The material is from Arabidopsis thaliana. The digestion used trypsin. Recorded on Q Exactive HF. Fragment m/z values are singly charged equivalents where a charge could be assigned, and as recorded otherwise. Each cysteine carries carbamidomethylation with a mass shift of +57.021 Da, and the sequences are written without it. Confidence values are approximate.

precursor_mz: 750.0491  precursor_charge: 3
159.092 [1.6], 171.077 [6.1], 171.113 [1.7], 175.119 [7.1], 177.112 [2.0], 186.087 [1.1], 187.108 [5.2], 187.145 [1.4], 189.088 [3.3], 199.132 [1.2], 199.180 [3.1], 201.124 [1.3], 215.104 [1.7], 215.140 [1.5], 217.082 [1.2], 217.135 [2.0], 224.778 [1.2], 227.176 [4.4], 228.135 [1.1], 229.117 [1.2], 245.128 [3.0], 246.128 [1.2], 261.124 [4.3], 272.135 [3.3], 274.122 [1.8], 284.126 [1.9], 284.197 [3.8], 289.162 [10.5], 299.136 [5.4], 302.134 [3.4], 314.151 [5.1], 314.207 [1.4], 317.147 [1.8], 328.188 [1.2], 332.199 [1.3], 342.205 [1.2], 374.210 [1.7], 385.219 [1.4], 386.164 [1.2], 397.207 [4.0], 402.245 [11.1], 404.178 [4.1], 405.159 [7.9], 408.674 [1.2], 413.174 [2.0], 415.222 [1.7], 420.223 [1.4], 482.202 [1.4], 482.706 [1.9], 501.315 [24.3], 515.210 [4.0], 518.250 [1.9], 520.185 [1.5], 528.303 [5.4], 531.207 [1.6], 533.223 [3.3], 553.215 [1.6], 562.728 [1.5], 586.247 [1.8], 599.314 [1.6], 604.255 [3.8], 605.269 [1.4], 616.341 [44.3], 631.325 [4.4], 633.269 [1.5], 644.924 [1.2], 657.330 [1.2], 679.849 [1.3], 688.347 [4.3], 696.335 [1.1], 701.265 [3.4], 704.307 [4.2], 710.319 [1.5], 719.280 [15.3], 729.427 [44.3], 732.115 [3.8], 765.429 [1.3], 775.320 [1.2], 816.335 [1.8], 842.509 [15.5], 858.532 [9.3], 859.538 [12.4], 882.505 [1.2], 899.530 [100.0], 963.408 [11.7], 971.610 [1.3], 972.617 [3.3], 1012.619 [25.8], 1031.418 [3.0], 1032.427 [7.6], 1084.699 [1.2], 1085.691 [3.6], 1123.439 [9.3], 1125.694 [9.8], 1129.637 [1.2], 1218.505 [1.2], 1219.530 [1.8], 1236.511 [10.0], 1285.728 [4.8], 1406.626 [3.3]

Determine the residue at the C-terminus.
Arginine, written R.

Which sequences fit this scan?
STQSEADPFCLLGLLDVLNR [99%]

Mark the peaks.
y8 = 899.530; y6 = 729.427; y5 = 616.341; y9 = 1012.619; y4 = 501.315; y7 = 842.509; b7 = 719.280; b9 = 963.408; y3 = 402.245; y2 = 289.162; b11 = 1236.511; y10 = 1125.694; b10 = 1123.439; int PFC = 405.159; y1 = 175.119; b2-H2O = 171.077; b3-H2O = 299.136; int DV-CO = 187.108; y11 = 1285.728; int PFCLL = 631.325; int LL = 227.176; int PFCLLG = 688.347; b4 = 404.178; b5-H2O = 515.210; b6 = 604.255; int LLG = 284.197; y2-NH3 = 272.135; b5 = 533.223; b13 = 1406.626; b2 = 189.088; int LL-CO = 199.180; int PF = 245.128; int PF-CO = 217.135; int ADP = 284.126; b8 = 816.335; b3 = 317.147; int CL = 274.122; b6-H2O = 586.247; int DV = 215.104; int LG = 171.113; y5-NH3 = 599.314; int DPFC = 520.185; y3-NH3 = 385.219; y13^2 = 765.429; int LD-CO = 201.124; b11-H2O = 1218.505; int LDV = 328.188; int LLD = 342.205; b4-H2O = 386.164; int CL-CO = 246.128; int LD = 229.117; int SE = 217.082; y8-NH3 = 882.505; int LN = 228.135

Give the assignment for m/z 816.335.
At m/z 816.335 the ion is b8, which denotes the first 8 residues (STQSEADP), charge 1+.

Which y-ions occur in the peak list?
y1, y2, y3, y4, y5, y6, y7, y8, y9, y10, y11 and y13.